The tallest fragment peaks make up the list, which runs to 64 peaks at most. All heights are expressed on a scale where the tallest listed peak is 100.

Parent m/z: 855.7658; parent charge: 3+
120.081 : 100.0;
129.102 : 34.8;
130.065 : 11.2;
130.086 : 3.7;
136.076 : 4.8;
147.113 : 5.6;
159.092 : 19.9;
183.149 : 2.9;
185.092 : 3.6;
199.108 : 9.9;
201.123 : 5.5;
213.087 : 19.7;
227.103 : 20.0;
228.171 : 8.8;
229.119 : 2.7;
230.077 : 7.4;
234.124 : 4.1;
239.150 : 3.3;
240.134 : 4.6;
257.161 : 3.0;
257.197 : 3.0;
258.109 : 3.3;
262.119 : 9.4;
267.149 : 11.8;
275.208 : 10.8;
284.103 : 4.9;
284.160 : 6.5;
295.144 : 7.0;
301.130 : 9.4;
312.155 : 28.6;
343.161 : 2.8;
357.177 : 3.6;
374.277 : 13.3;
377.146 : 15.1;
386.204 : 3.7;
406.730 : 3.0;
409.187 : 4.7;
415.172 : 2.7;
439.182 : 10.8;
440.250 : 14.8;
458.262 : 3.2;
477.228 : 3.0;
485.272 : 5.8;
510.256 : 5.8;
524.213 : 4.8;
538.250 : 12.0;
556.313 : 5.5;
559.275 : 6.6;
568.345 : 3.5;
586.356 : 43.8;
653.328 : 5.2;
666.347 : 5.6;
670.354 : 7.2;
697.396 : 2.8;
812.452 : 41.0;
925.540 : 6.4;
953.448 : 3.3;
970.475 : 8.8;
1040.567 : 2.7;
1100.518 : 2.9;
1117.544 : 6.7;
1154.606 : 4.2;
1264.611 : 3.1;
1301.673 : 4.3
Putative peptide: KQEVANWNFFFNDIPEPDVKK
Chance of being right: 99%
Monoisotopic mass: 2564.2700 Da
Neutral mass: 2564.276 Da
Order taken from the database: K1-Q2, W7-N8, P15-E16, P17-D18
Peaks accounted for:
y(1) 147.113
y(2) 275.208
y(3) 374.277
y(5) 586.356
y(7) 812.452
y(7)++ 406.730
y(8) 925.540
y(9) 1040.567
y(10) 1154.606
y(11) 1301.673
b(2) 257.161
b(3) 386.204
b(4) 485.272
b(5) 556.313
b(6) 670.354
b(8) 970.475
b(9) 1117.544
b(9)++ 559.275
b(10) 1264.611
y(1)-H2O 129.102
y(1)-NH3 130.086
y(2)-H2O 257.197
y(5)-H2O 568.345
y(6)-H2O 697.396
b(2)-H2O 239.150
b(2)-NH3 240.134
b(2)-H2O++ 120.081
b(3)-NH3++ 185.092
b(6)-NH3 653.328
b(8)-NH3 953.448
b(8)-NH3++ 477.228
b(9)-NH3 1100.518
int(PE-CO) 199.108
int(EV-CO) 201.123
int(PD) 213.087
int(PE) 227.103
int(VK) 228.171
int(EV) 229.119
int(ND) 230.077
int(NF-CO) 234.124
int(QE) 258.109
int(NF) 262.119
int(FF-CO) 267.149
int(FF) 295.144
int(NW) 301.130
int(PDV) 312.155
int(NDI) 343.161
int(QEV) 357.177
int(FND) 377.146
int(NFF) 409.187
int(NWN) 415.172
int(PEPD) 439.182
int(PDVK) 440.250
int(FFND) 524.213
int(PEPDV) 538.250
int(PEPDVK) 666.347
W immonium 159.092

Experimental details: The sample analysed here came from Treponema denticola ATCC 35405. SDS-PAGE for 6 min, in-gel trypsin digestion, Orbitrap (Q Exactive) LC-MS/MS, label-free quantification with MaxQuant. Experimental condition: strain: ATCC 35405. Enzyme used for proteolysis: trypsin. Instrument: Q Exactive, HCD.